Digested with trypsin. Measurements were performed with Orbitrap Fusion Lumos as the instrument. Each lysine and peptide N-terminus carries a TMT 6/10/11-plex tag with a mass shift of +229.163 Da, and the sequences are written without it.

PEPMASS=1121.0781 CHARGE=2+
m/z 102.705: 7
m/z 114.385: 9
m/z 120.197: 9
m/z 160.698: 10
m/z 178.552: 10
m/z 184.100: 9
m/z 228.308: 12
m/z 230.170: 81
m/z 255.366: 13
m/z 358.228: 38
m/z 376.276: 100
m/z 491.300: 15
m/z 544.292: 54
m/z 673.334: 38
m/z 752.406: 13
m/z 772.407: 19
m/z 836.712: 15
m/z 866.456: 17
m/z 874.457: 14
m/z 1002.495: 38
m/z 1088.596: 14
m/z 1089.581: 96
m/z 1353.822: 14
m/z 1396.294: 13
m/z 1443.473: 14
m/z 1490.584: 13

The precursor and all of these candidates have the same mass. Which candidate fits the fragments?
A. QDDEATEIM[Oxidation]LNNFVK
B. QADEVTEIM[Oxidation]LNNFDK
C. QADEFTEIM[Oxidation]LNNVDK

QADEVTEIM[Oxidation]LNNFDK, listed as B.

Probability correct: 0.99
Matched peaks:
230.170  tag ion
358.228  b1
376.276  y1
491.300  y2
544.292  b3
673.334  b4
752.406  y4
772.407  b5
866.456  y5
1002.495  b7